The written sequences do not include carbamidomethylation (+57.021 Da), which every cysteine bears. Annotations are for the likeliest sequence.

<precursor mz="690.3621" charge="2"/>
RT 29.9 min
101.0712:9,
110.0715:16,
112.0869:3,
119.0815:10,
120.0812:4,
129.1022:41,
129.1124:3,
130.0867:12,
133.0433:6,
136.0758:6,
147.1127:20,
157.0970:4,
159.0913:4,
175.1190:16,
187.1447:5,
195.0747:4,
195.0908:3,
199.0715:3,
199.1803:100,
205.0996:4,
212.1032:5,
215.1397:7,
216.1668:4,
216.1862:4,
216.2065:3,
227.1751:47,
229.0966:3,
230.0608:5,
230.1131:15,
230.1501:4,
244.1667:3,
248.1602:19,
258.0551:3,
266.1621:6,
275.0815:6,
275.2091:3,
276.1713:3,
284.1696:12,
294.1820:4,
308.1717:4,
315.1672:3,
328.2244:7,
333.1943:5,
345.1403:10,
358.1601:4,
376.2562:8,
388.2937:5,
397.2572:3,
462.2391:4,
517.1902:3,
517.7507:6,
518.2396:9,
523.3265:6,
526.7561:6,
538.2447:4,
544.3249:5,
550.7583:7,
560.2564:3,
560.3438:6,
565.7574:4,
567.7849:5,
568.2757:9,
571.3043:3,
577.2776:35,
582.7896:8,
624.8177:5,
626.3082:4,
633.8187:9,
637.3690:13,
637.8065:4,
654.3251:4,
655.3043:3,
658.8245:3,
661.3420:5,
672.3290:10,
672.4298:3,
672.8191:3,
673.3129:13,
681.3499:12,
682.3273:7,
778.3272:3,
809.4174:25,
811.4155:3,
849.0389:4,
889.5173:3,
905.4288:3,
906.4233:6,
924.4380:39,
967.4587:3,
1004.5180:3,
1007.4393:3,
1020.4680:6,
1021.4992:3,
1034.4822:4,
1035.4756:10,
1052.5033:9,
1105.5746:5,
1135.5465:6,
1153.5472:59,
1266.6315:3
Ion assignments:
147.1127: y1
248.1602: y2
376.2562: y3
523.3265: y4
637.3690: y5
809.4174: y7
924.4380: y8
1052.5033: y9
526.7561: y9++
1153.5472: y10
577.2776: y10++
1266.6315: y11
633.8187: y11++
227.1751: b2
328.2244: b3
571.3043: b5
129.1022: y1-H2O
130.0867: y1-NH3
230.1501: y2-H2O
906.4233: y8-H2O
1034.4822: y9-H2O
1035.4756: y9-NH3
517.7507: y9-H2O++
518.2396: y9-NH3++
1135.5465: y10-H2O
568.2757: y10-H2O++
624.8177: y11-H2O++
199.1803: a2
681.3499: p-H2O++
187.1447: internal-IT-CO
212.1032: internal-TQ-H2O
215.1397: internal-IT
230.1131: internal-TQ
276.1713: internal-FK
345.1403: internal-TQD
101.0712: immonium Q
120.0812: immonium F
Rank 1: IITQDGDNFKTK
Certainty: 99%
Could also be: none
Calculated mass: 1378.7092 Da
Precursor mass error: +0.3 ppm
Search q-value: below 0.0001
Taxon: Mus musculus
Precursor neutral mass: 1378.710 Da

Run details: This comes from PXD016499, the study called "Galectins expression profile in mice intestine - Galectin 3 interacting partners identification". The sample originates from Mus musculus. Proteolysis: trypsin. Fragment ions were generated by HCD.